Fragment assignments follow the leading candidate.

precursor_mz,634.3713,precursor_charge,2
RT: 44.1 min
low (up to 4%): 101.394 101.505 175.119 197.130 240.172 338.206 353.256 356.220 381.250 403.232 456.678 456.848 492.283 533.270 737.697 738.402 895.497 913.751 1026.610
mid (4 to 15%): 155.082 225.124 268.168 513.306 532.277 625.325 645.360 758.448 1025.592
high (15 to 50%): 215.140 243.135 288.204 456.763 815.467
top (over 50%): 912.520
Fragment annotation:
- y8, 912.520
- y8++, 456.763
- b2, 243.135
- a2, 215.140
- y2, 288.204
- y7, 815.467
- y5, 645.360
- internal PGLLED, 625.325
- internal PG, 155.082
- y4, 532.277
- b2-H2O, 225.124
- y9++, 513.306
- y6, 758.448
- internal LPG, 268.168
- b3, 356.220
- y1, 175.119
- y8-NH3, 895.497
- y3, 403.232
- internal LLPG, 381.250
- b3-H2O, 338.206
- b5-H2O, 492.283
Hits:
- ELLPGLLEDLR	high, 99%
Modified residues: none
Calculated mass: 1266.7184 Da
Intensity explained: 92%
Bond coverage: 9 of 10
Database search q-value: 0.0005
Order not fixed by the main ion series: E1-L2

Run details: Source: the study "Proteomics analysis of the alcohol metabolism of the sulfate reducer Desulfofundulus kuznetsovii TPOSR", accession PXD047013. Derived from Desulfofundulus sp. TPOSR. Experimental condition: strain: TPOSR (DSM 110707); genome: GCF_011393055.1; material: cells; treatment: methanol (20 mM) as electron donor; time: mid-exponential phase. Digestion enzyme: trypsin. Measured on Orbitrap Exploris 480 (HCD).